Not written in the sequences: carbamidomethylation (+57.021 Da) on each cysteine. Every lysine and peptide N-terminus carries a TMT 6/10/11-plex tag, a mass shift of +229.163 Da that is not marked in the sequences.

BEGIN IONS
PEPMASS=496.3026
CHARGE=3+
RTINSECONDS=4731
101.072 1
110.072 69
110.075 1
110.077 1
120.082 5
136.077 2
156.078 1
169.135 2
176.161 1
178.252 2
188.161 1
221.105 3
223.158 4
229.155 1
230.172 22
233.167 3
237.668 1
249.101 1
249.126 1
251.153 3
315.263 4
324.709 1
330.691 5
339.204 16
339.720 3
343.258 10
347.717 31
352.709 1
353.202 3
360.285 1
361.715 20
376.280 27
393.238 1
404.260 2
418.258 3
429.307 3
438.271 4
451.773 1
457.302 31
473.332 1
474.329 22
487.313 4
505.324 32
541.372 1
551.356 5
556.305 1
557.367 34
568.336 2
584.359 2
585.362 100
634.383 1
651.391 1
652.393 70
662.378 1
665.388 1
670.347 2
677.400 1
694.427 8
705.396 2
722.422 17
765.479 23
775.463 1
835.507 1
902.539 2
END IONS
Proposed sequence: LNQHLFEK 0.99
Mass error: +10.1 ppm; From protein: Diguanylate cyclase/phosphodiesterase with PAS/PAC sensor(S) (Dhaf_2313, B8FTB0); Protein positions: 490-497; Protein's organism: Desulfitobacterium hafniense
Fragment ions: 585.362 -> b3 | 652.393 -> y3 | 110.072 -> imm. H | 557.367 -> a3 | 505.324 -> y2 | 457.302 -> b2 | 376.280 -> y1 | 765.479 -> y4 | 230.172 -> cleaved tag | 361.715 -> b4^2 | 722.422 -> b4 | 343.258 -> b1 | 694.427 -> a4 | 120.082 -> imm. F | 487.313 -> y2-H2O | 315.263 -> a1 | 223.158 -> int(HL-CO) | 418.258 -> b5^2 | 429.307 -> a2 | 353.202 -> b4-NH3^2 | 251.153 -> int(HL) | 705.396 -> b4-NH3 | 902.539 -> y5 | 568.336 -> b3-NH3 | 835.507 -> b5 | 451.773 -> y5^2 | 101.072 -> imm. Q | 352.709 -> b4-H2O^2 | 634.383 -> y3-H2O

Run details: Species: Desulfitobacterium hafniense DCB-2. Conditions of this sample: strain: DCB-2; material: cells; extract: OFF-Gel peptide fraction; fraction: 09. Digestion protease: trypsin. Tandem mass spectra were obtained on Orbitrap Fusion Lumos by means of HCD fragmentation.